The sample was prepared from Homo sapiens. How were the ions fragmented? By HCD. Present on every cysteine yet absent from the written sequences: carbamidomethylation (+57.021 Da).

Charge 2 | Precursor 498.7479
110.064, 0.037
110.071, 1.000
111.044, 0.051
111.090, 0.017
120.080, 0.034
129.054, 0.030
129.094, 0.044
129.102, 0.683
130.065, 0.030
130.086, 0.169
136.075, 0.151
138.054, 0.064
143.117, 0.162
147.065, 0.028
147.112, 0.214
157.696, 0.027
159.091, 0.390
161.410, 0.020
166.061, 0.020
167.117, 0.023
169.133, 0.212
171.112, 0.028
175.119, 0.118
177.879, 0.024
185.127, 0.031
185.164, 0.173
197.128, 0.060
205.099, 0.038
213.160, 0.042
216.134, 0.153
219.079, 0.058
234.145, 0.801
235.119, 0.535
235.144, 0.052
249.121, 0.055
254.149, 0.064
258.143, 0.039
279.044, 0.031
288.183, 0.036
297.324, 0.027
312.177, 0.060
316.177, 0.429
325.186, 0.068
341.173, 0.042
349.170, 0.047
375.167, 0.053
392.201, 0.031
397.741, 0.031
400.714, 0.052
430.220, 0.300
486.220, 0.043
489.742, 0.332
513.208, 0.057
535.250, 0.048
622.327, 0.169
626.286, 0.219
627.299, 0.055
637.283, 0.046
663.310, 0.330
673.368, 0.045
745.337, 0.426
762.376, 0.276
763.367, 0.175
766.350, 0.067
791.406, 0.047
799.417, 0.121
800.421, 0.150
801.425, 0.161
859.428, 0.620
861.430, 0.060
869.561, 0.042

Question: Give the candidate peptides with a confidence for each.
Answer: HPVGAWDSK - 99%

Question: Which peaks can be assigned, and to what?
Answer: 110.07 [immonium H], 129.10 [y1-H2O], 130.09 [y1-NH3], 147.11 [y1], 159.09 [immonium W], 169.13 [internal PV-CO], 197.13 [internal PV], 216.13 [y2-H2O], 234.15 [y2], 235.12 [b2], 254.15 [internal PVG], 316.18 [b3-H2O], 325.19 [internal PVGA], 349.17 [y3], 430.22 [y8(2+)], 489.74 [p-H2O(2+)], 535.25 [y4], 663.31 [y6], 745.34 [b7-H2O], 762.38 [y7], 859.43 [y8]

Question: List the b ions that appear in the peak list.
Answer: b2.

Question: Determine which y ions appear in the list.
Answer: y1, y2, y3, y4, y6, y7 and y8.

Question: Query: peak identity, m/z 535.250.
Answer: The ion observed at m/z 535.250 is y4. It represents the last 4 residues (WDSK), charge 1+.

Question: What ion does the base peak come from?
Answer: The m/z 110.071 peak is immonium H, meaning the immonium ion of histidine.